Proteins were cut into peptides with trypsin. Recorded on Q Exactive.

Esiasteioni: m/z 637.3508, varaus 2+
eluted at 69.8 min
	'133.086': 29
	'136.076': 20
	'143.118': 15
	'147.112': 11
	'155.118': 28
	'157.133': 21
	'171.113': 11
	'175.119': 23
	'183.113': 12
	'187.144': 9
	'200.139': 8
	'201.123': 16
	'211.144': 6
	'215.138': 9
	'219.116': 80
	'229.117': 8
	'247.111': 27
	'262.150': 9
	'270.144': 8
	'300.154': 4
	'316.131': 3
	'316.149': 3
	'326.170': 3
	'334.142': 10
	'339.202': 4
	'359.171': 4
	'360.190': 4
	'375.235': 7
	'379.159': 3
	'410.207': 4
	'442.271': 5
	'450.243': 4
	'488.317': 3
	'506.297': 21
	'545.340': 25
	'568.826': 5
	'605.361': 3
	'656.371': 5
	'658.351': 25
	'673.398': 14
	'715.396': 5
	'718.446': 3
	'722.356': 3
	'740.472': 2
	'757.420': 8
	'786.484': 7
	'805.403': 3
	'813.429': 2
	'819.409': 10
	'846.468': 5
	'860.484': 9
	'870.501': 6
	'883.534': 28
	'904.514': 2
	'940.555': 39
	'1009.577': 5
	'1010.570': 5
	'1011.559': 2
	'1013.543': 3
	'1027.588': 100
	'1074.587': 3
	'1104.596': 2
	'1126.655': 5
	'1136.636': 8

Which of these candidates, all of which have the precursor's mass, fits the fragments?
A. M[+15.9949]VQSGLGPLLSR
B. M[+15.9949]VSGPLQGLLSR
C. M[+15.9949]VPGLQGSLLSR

The answer is B, M[+15.9949]VSGPLQGLLSR.

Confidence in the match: firm, 99%
Fragment ions: int. GL-CO at 143.118, int. GL at 171.113, y1 at 175.119, b2-CH4SO at 183.113, int. LS at 201.123, int. PL at 211.144, a2 at 219.116, b2 at 247.111, y2 at 262.150, b3-CH4SO at 270.144, b3-H2O at 316.131, b3 at 334.142, int. PLQ at 339.202, y3 at 375.235, y8^2+ at 442.271, y4 at 488.317, y5 at 545.340, y6-NH3 at 656.371, y6 at 673.398, y7 at 786.484, y8 at 883.534, y9 at 940.555, y10-H2O at 1009.577, y10 at 1027.588, y11 at 1126.655